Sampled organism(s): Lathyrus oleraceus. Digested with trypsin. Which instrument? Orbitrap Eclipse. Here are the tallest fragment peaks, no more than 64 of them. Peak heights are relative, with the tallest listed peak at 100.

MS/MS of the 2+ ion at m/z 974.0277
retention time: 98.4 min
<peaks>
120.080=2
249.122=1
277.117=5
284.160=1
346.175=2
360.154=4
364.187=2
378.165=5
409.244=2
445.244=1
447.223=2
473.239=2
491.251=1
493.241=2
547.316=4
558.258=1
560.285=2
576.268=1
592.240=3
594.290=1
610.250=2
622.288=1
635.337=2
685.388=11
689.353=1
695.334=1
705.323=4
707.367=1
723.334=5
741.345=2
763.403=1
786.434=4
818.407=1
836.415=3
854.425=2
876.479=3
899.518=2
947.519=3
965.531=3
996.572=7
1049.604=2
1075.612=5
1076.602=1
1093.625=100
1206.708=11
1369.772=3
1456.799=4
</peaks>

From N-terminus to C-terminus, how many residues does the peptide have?
Peptide length = 17 residues.

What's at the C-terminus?
The residue is lysine (K).

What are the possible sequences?
FETLSYLPPLTPEQLAK
Estimated confidence: almost certain
Not ruled out: n/a

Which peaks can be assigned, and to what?
immonium F (120.080) | a2 (249.122) | b2 (277.117) | int(LSY-18) (346.175) | b3-18 (360.154) | int(LSY) (364.187) | b3 (378.165) | int(PPLT) (409.244) | b4-18 (473.239) | b4 (491.251) | y10^2 (547.316) | int(PPLTPE) (635.337) | y6 (685.388) | b6-18 (723.334) | b6 (741.345) | y7 (786.434) | b7-18 (836.415) | b7 (854.425) | y8 (899.518) | y9 (996.572) | y10-18 (1075.612) | y10-17 (1076.602) | y10 (1093.625) | y11 (1206.708) | y12 (1369.772) | y13 (1456.799)

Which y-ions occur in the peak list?
y6, y7, y8, y9, y10, y11, y12 and y13.

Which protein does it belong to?
Ribulose bisphosphate carboxylase small subunit, chloroplastic (RBCS, A0A9D5BGR9, Pisum sativum), residues 69 to 85.